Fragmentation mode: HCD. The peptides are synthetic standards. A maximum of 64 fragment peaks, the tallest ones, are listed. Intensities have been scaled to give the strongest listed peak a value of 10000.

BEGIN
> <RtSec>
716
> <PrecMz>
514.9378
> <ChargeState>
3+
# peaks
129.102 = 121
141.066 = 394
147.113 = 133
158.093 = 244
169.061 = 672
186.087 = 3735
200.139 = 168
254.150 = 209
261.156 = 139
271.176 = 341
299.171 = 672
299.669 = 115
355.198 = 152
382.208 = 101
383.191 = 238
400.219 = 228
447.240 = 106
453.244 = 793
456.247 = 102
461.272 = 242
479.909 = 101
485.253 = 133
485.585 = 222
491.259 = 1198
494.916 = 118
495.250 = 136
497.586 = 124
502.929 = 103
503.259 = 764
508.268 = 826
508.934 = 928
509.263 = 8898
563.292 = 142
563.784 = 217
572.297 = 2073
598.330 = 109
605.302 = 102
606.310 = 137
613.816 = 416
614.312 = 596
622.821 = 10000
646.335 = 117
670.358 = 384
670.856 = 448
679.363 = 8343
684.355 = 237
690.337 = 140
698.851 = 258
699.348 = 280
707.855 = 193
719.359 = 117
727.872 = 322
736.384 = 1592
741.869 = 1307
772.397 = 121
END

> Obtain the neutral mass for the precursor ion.
With 1.00728 as the proton mass, (m/z − 1.00728) × 3 = 1541.792 Da.

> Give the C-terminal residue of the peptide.
The residue is lysine (K).

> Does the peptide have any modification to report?
Modifications to report: none.

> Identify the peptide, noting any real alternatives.
ANITQSRSSHSLNK (confidence 0.99)

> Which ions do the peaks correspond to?
y1: 147.11
y2: 261.16
y4: 461.27
y5: 598.33
y5 2+: 299.67
y7: 772.40
y9 2+: 508.27
y10 2+: 572.30
y11 2+: 622.82
y12 2+: 679.36
y12 3+: 453.24
y13 2+: 736.38
y13 3+: 491.26
b2: 186.09
b3: 299.17
b4: 400.22
b13 2+: 698.85
y1-H2O: 129.10
y10-H2O 2+: 563.29
y10-NH3 2+: 563.78
y11-H2O 2+: 613.82
y11-NH3 2+: 614.31
y12-H2O 2+: 670.36
y12-NH3 2+: 670.86
y13-NH3 2+: 727.87
b2-NH3: 169.06
b4-H2O: 382.21
b4-NH3: 383.19
b13-NH3 2+: 690.34
a2: 158.09
a3: 271.18
p-H2O 3+: 508.93
p-NH3 3+: 509.26
b13 2+ isotope: 699.35